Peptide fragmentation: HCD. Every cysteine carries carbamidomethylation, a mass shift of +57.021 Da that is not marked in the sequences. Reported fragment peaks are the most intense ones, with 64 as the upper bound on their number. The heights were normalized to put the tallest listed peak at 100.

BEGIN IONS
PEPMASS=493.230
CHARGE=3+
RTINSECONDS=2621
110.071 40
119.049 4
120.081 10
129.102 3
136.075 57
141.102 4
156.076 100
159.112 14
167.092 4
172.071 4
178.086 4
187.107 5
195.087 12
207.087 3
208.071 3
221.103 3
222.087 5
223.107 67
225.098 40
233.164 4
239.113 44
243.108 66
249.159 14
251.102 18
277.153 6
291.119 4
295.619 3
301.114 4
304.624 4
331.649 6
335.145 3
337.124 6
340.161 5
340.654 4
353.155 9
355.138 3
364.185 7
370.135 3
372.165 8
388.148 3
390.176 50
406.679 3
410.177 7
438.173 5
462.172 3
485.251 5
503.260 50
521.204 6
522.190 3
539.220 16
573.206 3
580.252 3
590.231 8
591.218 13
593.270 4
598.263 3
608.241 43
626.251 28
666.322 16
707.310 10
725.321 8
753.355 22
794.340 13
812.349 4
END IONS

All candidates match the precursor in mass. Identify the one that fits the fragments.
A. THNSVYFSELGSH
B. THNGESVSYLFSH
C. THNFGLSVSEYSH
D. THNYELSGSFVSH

THNGESVSYLFSH, option B. Number of matched b and y ions: 4 for A, 14 for B, 4 for C and 4 for D.

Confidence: 0.90
Peak labels: 110.071 [H immonium]; 120.081 [F immonium]; 136.075 [Y immonium]; 156.076 [y1]; 159.112 [internal SV-CO]; 172.071 [internal NG]; 187.107 [internal SV]; 221.103 [b2-H2O]; 223.107 [internal SY-CO]; 225.098 [y2-H2O]; 239.113 [b2]; 243.108 [y2]; 249.159 [internal YL-CO]; 251.102 [internal SY]; 277.153 [internal YL]; 301.114 [internal NGE]; 304.624 [b6-H2O++]; 335.145 [b3-H2O]; 353.155 [b3]; 364.185 [internal SYL]; 372.165 [y3-H2O]; 388.148 [internal NGES]; 390.176 [y3]; 406.679 [b8++]; 410.177 [b4]; 438.173 [internal HNGE]; 485.251 [y4-H2O]; 503.260 [y4]; 521.204 [b5-H2O]; 522.190 [b5-NH3]; 539.220 [b5]; 608.241 [b6-H2O]; 626.251 [b6]; 666.322 [y5]; 707.310 [b7-H2O]; 725.321 [b7]; 753.355 [y6]; 794.340 [b8-H2O]; 812.349 [b8]